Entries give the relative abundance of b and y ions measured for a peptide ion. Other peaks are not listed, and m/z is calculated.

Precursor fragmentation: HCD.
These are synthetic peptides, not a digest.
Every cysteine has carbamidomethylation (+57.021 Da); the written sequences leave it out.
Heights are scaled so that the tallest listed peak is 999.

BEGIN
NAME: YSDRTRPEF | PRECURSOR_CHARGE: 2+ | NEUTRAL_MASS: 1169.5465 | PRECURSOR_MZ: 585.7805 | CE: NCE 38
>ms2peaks
166.086 / 272 <y1>; 251.103 / 227 <b2>; 295.129 / 57 <y2>;
390.193 / 534 <b6^2>; 392.182 / 420 <y3>; 403.219 / 999 <y6^2>;
438.720 / 102 <b7^2>; 460.733 / 102 <y7^2>; 503.241 / 681 <b8^2>;
504.249 / 193 <y8^2>; 522.231 / 193 <b4>; 548.283 / 159 <y4>;
649.330 / 500 <y5>; 779.379 / 102 <b6>
END

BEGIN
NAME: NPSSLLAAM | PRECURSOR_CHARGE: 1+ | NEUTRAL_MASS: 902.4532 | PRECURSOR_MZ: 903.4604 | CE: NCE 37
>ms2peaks
150.058 / 113 <y1>; 212.103 / 999 <b2>; 221.095 / 98 <y2>;
292.133 / 28 <y3>; 299.135 / 225 <b3>; 386.167 / 408 <b4>;
499.251 / 324 <b5>; 612.335 / 183 <b6>; 683.372 / 70 <b7>
END

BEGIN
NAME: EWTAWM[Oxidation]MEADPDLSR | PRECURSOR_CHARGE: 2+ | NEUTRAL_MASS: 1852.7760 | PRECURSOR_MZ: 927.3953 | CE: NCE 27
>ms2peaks
175.119 / 50 <y1>; 262.151 / 120 <y2>; 316.129 / 120 <b2>;
375.235 / 120 <y3>; 417.177 / 140 <b3>; 488.214 / 140 <b4>;
490.262 / 30 <y4>; 587.315 / 999 <y5>; 590.752 / 70 <y10^2>;
674.293 / 110 <b5>; 683.792 / 220 <y11^2>; 702.342 / 330 <y6>;
719.310 / 40 <y12^2>; 769.834 / 150 <y13^2>; 773.379 / 360 <y7>;
821.329 / 100 <b6>; 862.874 / 30 <y14^2>; 902.421 / 390 <y8>;
952.369 / 100 <b7>; 1033.462 / 599 <y9>; 1081.412 / 40 <b8>;
1152.449 / 40 <b9>; 1180.497 / 589 <y10>; 1267.476 / 60 <b10>;
1366.577 / 310 <y11>; 1437.614 / 120 <y12>; 1538.661 / 80 <y13>
END

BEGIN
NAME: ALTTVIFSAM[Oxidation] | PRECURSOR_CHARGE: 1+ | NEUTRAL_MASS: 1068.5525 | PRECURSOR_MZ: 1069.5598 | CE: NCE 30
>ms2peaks
166.053 / 654 <y1>; 185.128 / 254 <b2>; 237.090 / 745 <y2>;
324.122 / 545 <y3>; 387.224 / 272 <b4>; 471.191 / 690 <y4>;
486.292 / 999 <b5>; 584.275 / 400 <y5>; 599.376 / 218 <b6>
END

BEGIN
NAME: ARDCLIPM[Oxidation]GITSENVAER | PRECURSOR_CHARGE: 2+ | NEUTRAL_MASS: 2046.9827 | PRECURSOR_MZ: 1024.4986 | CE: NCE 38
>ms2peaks
175.119 / 705 <y1>; 228.146 / 176 <b2>; 343.172 / 470 <b3>;
503.203 / 176 <b4>; 588.310 / 529 <y5>; 616.287 / 235 <b5>;
729.371 / 999 <b6>; 804.385 / 176 <y7>; 905.432 / 176 <y8>;
1075.538 / 235 <y10>
END

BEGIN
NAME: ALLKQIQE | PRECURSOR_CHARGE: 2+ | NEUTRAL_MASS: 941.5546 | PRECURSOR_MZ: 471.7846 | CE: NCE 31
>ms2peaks
148.060 / 829 <y1>; 185.128 / 999 <b2>; 276.119 / 220 <y2>;
298.213 / 280 <b3>; 426.307 / 130 <b4>; 436.266 / 80 <y7^2>;
554.366 / 829 <b5>; 645.357 / 559 <y5>; 667.450 / 589 <b6>;
758.441 / 769 <y6>
END

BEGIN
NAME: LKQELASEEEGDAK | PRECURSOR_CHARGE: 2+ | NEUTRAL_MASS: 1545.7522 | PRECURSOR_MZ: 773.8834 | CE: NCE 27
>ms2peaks
147.113 / 110 <y1>; 218.150 / 500 <y2>; 242.186 / 689 <b2>;
333.177 / 50 <y3>; 370.245 / 430 <b3>; 390.198 / 160 <y4>;
499.287 / 240 <b4>; 519.241 / 150 <y5>; 524.743 / 10 <y10^2>;
607.799 / 180 <b11^2>; 612.372 / 330 <b5>; 648.284 / 170 <y6>;
653.294 / 190 <y12^2>; 683.409 / 310 <b6>; 717.341 / 649 <y13^2>;
770.441 / 70 <b7>; 777.326 / 200 <y7>; 864.358 / 749 <y8>;
899.483 / 70 <b8>; 935.395 / 999 <y9>; 1028.526 / 70 <b9>;
1048.479 / 569 <y10>; 1157.568 / 80 <b10>; 1177.522 / 609 <y11>;
1214.590 / 60 <b11>; 1305.580 / 979 <y12>; 1329.617 / 330 <b12>;
1400.654 / 80 <b13>
END

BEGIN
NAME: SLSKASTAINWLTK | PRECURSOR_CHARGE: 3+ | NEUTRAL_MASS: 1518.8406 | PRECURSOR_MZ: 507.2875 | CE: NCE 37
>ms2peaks
147.113 / 430 <y1>; 201.123 / 450 <b2>; 248.160 / 899 <y2>;
288.155 / 20 <b3>; 361.245 / 649 <y3>; 416.250 / 40 <b4>;
487.287 / 200 <b5>; 547.324 / 519 <y4>; 574.320 / 120 <b6>;
616.854 / 30 <y11^2>; 660.370 / 30 <y12^2>; 661.367 / 999 <y5>;
675.367 / 180 <b7>; 687.375 / 30 <b13^2>; 746.404 / 300 <b8>;
774.451 / 460 <y6>; 845.488 / 200 <y7>; 946.536 / 40 <y8>;
973.531 / 30 <b10>; 1033.568 / 120 <y9>; 1104.605 / 170 <y10>
END

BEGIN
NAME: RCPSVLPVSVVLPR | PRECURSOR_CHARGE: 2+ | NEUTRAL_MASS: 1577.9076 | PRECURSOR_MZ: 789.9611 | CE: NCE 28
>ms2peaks
175.119 / 389 <y1>; 272.172 / 611 <y2>; 317.139 / 592 <b2>;
385.256 / 204 <y3>; 548.303 / 240 <b10^2>; 597.837 / 333 <b11^2>;
711.911 / 185 <y13^2>; 713.376 / 500 <b6>; 866.546 / 370 <y8>;
979.630 / 185 <y9>; 1078.698 / 166 <y10>; 1095.598 / 259 <b10>;
1194.666 / 333 <b11>; 1262.783 / 999 <y12>; 1307.750 / 796 <b12>;
1422.814 / 777 <y13>
END

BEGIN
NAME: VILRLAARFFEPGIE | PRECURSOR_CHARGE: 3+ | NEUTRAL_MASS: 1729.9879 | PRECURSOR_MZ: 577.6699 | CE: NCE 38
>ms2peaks
148.060 / 589 <y1>; 213.160 / 60 <b2>; 261.145 / 50 <y2>;
415.219 / 40 <y4>; 447.306 / 60 <b8^2>; 482.345 / 20 <b4>;
520.840 / 20 <b9^2>; 594.374 / 60 <b10^2>; 658.896 / 490 <b11^2>;
707.422 / 60 <b12^2>; 735.933 / 999 <b13^2>; 792.475 / 50 <b14^2>
END

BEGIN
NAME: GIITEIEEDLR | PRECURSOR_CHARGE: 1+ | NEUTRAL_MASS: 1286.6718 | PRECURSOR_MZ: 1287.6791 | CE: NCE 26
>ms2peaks
175.119 / 130 <y1>; 288.203 / 999 <y2>; 403.230 / 110 <y3>;
514.287 / 40 <b5>; 532.273 / 130 <y4>; 627.371 / 40 <b6>;
661.315 / 10 <y5>; 756.414 / 20 <b7>; 774.399 / 130 <y6>;
1000.483 / 50 <b9>; 1113.567 / 30 <b10>; 1230.658 / 10 <y10>
END

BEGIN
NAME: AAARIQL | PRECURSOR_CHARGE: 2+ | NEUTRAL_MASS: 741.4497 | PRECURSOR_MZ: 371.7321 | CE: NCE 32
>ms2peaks
132.102 / 968 <y1>; 143.081 / 312 <b2>; 260.160 / 31 <y2>;
370.220 / 281 <b4>; 483.304 / 125 <b5>; 529.346 / 94 <y4>;
600.383 / 999 <y5>; 611.362 / 125 <b6>; 671.420 / 593 <y6>
END